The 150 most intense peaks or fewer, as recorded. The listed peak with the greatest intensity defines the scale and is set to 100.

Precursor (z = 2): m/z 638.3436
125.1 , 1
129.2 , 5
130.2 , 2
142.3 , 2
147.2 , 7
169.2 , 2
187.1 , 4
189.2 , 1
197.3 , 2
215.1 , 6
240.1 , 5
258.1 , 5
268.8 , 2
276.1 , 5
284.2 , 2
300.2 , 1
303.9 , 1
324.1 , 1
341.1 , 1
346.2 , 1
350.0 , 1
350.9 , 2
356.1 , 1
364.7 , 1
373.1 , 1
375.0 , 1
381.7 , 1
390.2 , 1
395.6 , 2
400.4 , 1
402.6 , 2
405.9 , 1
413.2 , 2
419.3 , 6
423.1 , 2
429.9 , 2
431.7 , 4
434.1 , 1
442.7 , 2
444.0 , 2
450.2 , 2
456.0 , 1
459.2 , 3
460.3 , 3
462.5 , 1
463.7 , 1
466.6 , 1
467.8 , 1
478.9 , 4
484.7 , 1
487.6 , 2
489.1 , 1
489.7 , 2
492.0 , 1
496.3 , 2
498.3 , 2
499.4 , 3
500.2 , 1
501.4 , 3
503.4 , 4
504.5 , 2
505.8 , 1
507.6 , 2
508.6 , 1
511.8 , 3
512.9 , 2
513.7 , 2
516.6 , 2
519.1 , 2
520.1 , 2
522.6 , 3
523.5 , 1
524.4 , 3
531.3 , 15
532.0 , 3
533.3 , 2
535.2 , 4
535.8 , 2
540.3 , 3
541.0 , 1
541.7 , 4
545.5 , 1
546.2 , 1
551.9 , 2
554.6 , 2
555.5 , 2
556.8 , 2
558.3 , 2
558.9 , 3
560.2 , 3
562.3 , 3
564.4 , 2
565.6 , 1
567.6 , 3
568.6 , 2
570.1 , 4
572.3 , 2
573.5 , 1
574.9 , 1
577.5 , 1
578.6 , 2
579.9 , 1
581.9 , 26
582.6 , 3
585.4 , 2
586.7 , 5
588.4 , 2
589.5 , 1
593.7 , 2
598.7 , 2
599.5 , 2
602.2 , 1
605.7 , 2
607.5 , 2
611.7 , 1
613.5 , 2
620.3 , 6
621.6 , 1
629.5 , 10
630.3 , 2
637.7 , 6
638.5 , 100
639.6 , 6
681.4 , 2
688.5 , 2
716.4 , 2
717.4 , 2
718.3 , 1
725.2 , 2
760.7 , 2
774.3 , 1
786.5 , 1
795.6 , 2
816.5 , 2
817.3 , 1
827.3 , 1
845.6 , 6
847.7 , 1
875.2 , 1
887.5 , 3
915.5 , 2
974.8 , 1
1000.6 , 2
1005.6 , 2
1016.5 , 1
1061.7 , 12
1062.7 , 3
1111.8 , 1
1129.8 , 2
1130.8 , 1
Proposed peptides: {"LTSEEKQALEK": "99%"}
Molecular formula: C54H94N14O21
Precursor error: +0.7 ppm
Explained intensity: 26%
Backbone bonds with an ion: 9 of 10
Protein match: Crp/Fnr family transcriptional regulator (BK022_05920, A0A1S1P8P8)
Position in protein: 15-25
Measured neutral mass: 1274.673 Da
Assignments: 129.2 is y(1)-H2O, 147.2 is y(1), 187.1 is a(2), 197.3 is b(2)-H2O, 215.1 is b(2), 276.1 is y(2), 284.2 is b(3)-H2O, 413.2 is b(4)-H2O, 460.3 is y(4), 531.3 is y(9)++, 560.2 is b(5), 581.9 is y(10)++, 588.4 is y(5), 629.5 is precursor-H2O++, 688.5 is b(6), 716.4 is y(6), 816.5 is b(7), 817.3 is b(7) isotope, 845.6 is y(7), 887.5 is b(8), 1000.6 is b(9), 1061.7 is y(9), 1062.7 is y(9) isotope

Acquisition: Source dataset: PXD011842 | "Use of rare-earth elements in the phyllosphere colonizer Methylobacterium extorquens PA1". In terms of species, the sample is from Methylorubrum extorquens PA1. Recorded for this sample: strain: PA1; material: bacterial cells. Digestion: trypsin. The measurements used Orbitrap Fusion as the mass spectrometer and HCD for fragmentation. Low-resolution MS/MS; allow 0.5 m/z on fragment masses.